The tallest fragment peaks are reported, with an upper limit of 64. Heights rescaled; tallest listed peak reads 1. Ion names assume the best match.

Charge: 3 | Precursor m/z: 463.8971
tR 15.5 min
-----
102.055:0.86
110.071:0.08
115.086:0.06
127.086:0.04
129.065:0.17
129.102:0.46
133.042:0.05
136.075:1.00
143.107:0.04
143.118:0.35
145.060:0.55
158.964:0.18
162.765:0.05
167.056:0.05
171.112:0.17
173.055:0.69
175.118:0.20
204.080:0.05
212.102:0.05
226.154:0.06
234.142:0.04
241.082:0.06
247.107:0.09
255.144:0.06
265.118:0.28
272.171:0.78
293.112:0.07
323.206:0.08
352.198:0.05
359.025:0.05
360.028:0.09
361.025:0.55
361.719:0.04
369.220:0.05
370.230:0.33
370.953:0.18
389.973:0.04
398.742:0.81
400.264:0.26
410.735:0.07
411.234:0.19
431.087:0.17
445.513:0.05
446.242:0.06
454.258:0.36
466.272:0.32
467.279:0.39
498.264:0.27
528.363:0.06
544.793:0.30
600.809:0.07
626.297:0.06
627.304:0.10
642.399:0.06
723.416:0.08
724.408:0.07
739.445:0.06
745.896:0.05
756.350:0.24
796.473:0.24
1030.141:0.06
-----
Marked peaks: 136.075 is Imm-Y, 102.055 is Imm-E, 398.742 is y7++, 272.171 is y2, 173.055 is b1, 145.060 is a1, 454.258 is y8-H2O++, 370.230 is y6++, 544.793 is y9++, 265.118 is int. EY-CO, 400.264 is y3, 796.473 is y7, 175.118 is y1, 293.112 is int. EY, 255.144 is y2-NH3, 226.154 is int. KP, 642.399 is y5, 739.445 is y6, 528.363 is y4, 212.102 is int. PN, 361.719 is y6-NH3++
Shortlist: {"(carb)-EEYEGPNKKPR": "confident, 99%"}
Modified residues: carbamylation on the N-terminus
Molecular formula: C59H92N18O21
Calculated mass: 1388.6684 Da
Matched intensity: 58%
Backbone bonds with an ion: 9 of 10
Protein: Splicing factor, proline- and glutamine-rich (SFPQ, P23246)
Location: 696-706
Species: Homo sapiens
Observed mass: 1388.669 Da
Order not shown by the fragments: Y3-E4

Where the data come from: Sample: Homo sapiens. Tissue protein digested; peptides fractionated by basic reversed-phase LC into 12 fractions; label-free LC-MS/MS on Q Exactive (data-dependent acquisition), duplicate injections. The sample: material: lung tissue; clinical group: lung squamous cell carcinoma tumor; method: label-free LC-MS/MS, Q Exactive, basic reversed-phase fractionation; fraction: bRPLC fraction 09. The digestion used trypsin. Spectra were acquired by HCD fragmentation.